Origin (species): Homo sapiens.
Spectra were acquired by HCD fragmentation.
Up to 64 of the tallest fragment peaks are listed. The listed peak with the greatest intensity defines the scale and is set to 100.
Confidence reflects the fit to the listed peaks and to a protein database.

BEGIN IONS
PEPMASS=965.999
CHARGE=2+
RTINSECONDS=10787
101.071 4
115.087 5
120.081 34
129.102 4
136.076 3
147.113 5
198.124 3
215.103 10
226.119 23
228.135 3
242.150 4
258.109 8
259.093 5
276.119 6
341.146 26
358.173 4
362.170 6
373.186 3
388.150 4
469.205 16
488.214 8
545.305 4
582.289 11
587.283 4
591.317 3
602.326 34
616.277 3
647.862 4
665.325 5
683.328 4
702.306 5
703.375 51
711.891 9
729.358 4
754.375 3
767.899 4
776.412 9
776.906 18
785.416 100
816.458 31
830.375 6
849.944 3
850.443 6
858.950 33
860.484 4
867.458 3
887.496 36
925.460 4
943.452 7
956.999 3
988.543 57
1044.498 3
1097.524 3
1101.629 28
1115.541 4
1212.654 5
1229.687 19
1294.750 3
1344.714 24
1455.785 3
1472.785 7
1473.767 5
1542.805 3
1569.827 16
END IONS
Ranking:
#1 VDFPQDQLTALTGRIQE: 99%
Molecular formula: C84H135N23O29
Theoretical neutral mass: 1929.9796 Da
Intensity explained: 88%
Order not fixed by the main ion series: V1-D2, Q16-E17
Annotated peaks: 276.119 (y2), 545.305 (y4), 602.326 (y5), 703.375 (y6), 816.458 (y7), 887.496 (y8), 988.543 (y9), 1101.629 (y10), 1229.687 (y11), 1344.714 (y12), 1472.785 (y13), 1569.827 (y14), 785.416 (y14 2+), 858.950 (y15 2+), 215.103 (b2), 362.170 (b3), 587.283 (b5), 702.306 (b6), 830.375 (b7), 943.452 (b8), 1044.498 (b9), 1115.541 (b10), 1542.805 (b14), 258.109 (y2-H2O), 259.093 (y2-NH3), 1212.654 (y11-NH3), 776.412 (y14-H2O 2+), 776.906 (y14-NH3 2+), 849.944 (y15-H2O 2+), 850.443 (y15-NH3 2+), 1097.524 (b10-H2O), 956.999 (precursor-H2O 2+), 198.124 (internal PQ-CO), 226.119 (internal PQ), 242.150 (internal QL), 341.146 (internal PQD), 373.186 (internal FPQ), 469.205 (internal PQDQ), 488.214 (internal DFPQ), 582.289 (internal PQDQL), 101.071 (Imm-Q), 120.081 (Imm-F)